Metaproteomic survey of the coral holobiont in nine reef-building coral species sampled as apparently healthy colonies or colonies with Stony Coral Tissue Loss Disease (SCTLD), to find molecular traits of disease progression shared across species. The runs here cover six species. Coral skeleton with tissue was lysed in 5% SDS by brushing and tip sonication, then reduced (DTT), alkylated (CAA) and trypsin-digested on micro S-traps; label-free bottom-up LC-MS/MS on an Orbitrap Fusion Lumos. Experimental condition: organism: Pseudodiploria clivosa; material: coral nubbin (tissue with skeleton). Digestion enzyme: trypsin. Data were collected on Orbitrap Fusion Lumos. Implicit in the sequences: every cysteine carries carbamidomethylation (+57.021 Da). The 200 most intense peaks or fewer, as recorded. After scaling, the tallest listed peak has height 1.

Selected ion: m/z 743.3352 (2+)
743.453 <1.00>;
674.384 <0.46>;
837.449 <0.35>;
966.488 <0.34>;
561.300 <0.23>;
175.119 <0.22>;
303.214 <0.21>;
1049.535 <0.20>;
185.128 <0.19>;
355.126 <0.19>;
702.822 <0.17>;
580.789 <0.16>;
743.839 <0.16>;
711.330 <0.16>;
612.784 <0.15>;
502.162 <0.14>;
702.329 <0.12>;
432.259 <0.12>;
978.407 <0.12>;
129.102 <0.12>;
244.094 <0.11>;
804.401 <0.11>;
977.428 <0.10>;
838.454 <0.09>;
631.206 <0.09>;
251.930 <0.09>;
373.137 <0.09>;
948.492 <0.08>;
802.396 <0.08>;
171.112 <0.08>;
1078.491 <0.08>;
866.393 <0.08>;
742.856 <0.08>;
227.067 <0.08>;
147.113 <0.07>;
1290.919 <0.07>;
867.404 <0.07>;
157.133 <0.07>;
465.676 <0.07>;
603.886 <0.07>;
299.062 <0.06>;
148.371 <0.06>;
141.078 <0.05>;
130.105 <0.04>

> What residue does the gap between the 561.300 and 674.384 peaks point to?
The residue mass of leucine or isoleucine (L/I) is 113.084, which matches the gap of 113.084.

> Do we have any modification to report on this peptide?
Yes. Modification list: oxidation on M4.

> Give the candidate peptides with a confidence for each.
1) EDQM(ox)EYLEEKR, 0.99

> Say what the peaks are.
y1 (175.12) | b2-H2O (227.07) | DQ internal (244.09) | y2 (303.21) | b3-H2O (355.13) | b3 (373.14) | y3 (432.26) | b4-H2O (502.16) | y4 (561.30) | y9-NH3++ (612.78) | b5-H2O (631.21) | y5 (674.38) | parent-CH4SO++ (711.33) | y6 (837.45) | y6 M+1 (838.45) | y7-H2O (948.49) | y7 (966.49) | y8-CH4SO (1049.54)

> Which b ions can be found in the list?
b3.

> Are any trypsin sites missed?
1 left uncut: after K10.

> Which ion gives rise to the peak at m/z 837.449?
The identity of the m/z 837.449 peak is y6: the last 6 residues (YLEEKR), charge 1+.